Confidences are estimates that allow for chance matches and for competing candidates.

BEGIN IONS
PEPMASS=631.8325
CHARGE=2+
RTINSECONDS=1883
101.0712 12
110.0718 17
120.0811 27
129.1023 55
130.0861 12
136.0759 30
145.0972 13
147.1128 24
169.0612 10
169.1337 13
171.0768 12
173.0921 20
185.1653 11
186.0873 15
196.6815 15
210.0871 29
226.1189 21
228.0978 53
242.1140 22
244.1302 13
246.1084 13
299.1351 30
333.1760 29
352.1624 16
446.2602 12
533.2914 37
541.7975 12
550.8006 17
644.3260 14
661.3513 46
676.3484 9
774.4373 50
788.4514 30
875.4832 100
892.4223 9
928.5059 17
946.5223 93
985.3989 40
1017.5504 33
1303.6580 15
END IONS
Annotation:
147.1128 y1 +K
333.1760 y3 +AD
446.2602 y4 +I
533.2914 y5 +S
661.3513 y6 +Q
774.4373 y7 +I
875.4832 y8 +T
946.5223 y9 +A
1017.5504 y10 +A
246.1084 b3 +GST
129.1023 y1-H2O
130.0861 y1-NH3
244.1302 y2-H2O
644.3260 y6-NH3
928.5059 y9-H2O
550.8006 y11-H2O^2
228.0978 b3-H2O
299.1351 b4-H2O
145.0972 internal-TA-CO
173.0921 internal-TA
101.0712 imm. Q
Best match: GSTAATIQSIADK
Confidence in the match: 0.99
Monoisotopic mass: 1261.6514 Da | Cleavages seen: 9 of 12 | Protein match: SMP domain-containing protein (SMACR_03184, A0A8S9A5M4) | Protein positions: 103-115

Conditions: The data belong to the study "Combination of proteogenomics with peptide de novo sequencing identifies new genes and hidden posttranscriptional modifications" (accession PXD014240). Species of origin: Sordaria macrospora. Conditions of this sample: strain: R19027 (wild type); genotype: wild type; genome: PRJNA391581; material: mycelium; time: 7 days; medium: BMM liquid medium; method: trypsin digestion, pH 8. The digestion used trypsin.